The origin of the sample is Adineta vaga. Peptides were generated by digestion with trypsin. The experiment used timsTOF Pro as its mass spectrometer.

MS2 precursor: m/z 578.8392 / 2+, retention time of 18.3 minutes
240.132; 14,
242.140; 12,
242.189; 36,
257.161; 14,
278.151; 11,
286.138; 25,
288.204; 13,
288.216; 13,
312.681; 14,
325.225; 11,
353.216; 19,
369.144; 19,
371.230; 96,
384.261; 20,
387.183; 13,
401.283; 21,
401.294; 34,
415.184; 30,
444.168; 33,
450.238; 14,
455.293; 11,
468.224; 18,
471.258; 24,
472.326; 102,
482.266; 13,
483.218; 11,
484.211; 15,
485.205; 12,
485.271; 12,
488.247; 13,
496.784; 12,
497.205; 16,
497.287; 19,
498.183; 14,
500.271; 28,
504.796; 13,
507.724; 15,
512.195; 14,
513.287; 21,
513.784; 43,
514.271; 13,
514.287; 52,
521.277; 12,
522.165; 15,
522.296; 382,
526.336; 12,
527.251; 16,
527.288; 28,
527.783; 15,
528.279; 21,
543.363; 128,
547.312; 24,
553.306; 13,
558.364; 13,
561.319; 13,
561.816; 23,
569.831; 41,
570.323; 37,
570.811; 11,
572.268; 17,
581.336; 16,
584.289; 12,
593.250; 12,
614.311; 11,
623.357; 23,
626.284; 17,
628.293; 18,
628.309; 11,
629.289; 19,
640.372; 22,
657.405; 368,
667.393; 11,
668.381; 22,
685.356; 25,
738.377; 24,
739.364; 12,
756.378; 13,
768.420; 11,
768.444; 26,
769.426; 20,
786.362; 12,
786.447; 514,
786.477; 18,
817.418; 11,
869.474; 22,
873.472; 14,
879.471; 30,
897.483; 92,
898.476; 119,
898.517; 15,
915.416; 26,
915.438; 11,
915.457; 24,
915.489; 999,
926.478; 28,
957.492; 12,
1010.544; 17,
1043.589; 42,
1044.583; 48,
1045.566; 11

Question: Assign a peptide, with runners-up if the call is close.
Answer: LKEENAALIR
Confidence: 99%
Alternatives: nothing close

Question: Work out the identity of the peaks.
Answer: 242.189 = b2; 288.204 = y2; 353.216 = b3-H2O; 371.230 = b3; 384.261 = y3-NH3; 401.283 = y3; 455.293 = y4-NH3; 472.326 = y4; 482.266 = b4-H2O; 500.271 = b4; 513.287 = y9-H2O++; 513.784 = y9-NH3++; 514.287 = y9-NH3++ isotope; 522.296 = y9++; 526.336 = y5-NH3; 543.363 = y5; 569.831 = prec-H2O++; 570.323 = prec-NH3++; 614.311 = b5; 640.372 = y6-NH3; 657.405 = y6; 685.356 = b6; 738.377 = b7-H2O; 739.364 = b7-NH3; 768.444 = y7-H2O; 769.426 = y7-NH3; 786.447 = y7; 869.474 = b8; 897.483 = y8-H2O; 898.476 = y8-NH3; 915.489 = y8; 1043.589 = y9; 1044.583 = y9 isotope

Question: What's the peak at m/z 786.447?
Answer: The identity of the m/z 786.447 peak is y7: the last 7 residues (ENAALIR), charge 1+.